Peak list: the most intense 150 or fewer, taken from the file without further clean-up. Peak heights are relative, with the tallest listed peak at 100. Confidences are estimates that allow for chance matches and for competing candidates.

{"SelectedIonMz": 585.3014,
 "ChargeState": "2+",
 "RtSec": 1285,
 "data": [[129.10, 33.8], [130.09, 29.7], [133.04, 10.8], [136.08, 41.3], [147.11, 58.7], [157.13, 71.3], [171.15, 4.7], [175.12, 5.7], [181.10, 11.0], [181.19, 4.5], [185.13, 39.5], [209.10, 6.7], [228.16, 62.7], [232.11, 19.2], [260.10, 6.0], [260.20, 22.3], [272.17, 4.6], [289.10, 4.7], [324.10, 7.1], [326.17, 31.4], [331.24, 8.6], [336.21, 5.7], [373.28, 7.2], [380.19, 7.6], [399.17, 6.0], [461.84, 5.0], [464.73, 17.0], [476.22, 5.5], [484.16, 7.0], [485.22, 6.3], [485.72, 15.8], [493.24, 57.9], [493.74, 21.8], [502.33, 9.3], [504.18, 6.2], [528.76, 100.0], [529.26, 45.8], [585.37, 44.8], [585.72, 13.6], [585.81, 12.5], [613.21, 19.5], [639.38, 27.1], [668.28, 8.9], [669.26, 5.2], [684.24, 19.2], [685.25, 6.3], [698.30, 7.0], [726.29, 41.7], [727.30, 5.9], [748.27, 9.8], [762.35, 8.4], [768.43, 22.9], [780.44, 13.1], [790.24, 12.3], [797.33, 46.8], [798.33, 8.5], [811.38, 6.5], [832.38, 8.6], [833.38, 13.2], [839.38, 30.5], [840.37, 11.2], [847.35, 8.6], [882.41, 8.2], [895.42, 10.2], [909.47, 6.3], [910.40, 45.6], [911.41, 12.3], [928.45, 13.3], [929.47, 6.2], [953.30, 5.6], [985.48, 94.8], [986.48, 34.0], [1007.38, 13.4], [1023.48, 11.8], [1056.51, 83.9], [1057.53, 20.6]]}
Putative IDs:
- IAGC(+57.02)EHELLK | secure
PTMs: carbamidomethylation on C4
Precursor error: -2.4 ppm
Share of listed intensity explained: 62%
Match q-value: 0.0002
Stretches of unproven order: none
Peak assignments: y1 at 147.11, y2 at 260.20, y3 at 373.28, y4 at 502.33, y5 at 639.38, y6 at 768.43, y7 at 928.45, y7^2 at 464.73, y8 at 985.48, y8^2 at 493.24, y9 at 1056.51, y9^2 at 528.76, b2 at 185.13, b6 at 668.28, b7 at 797.33, b7^2 at 399.17, b8 at 910.40, b9 at 1023.48, y1-H2O at 129.10, y1-NH3 at 130.09, a2 at 157.13, internal-AGC(+57.02) at 289.10, internal-HEL at 380.19, internal-GC(+57.02)EH at 484.16, imm C(cam) at 133.04, y8^2 isotope at 493.74, y9^2 isotope at 529.26, b7 isotope at 798.33, b8 isotope at 911.41, y8 isotope at 986.48, y9 isotope at 1057.53

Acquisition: The sample analysed here came from Equus caballus. The sample: material: seminal plasma. For digestion, trypsin was used. Instrument used: Q Exactive HF. Fragmentation used: HCD.